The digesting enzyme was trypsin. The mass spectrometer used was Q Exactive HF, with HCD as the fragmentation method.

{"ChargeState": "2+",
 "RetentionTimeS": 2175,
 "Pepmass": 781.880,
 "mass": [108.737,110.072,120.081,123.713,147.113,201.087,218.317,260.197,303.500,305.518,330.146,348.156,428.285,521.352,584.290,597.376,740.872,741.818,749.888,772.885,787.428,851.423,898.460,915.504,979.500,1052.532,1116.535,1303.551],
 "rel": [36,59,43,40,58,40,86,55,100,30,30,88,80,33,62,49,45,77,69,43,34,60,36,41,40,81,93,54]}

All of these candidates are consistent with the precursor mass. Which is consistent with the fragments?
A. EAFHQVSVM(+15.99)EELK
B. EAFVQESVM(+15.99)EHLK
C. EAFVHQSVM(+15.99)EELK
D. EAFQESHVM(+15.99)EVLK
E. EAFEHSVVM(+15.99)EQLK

Choice C, EAFVHQSVM(+15.99)EELK.

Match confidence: 99%
Fragment ions: 110.072: immonium H, 120.081: immonium F, 147.113: y1, 201.087: b2, 260.197: y2, 330.146: b3-H2O, 348.156: b3, 584.290: b5, 851.423: y7, 1052.532: y9-CH4SO, 1116.535: y9, 1303.551: b11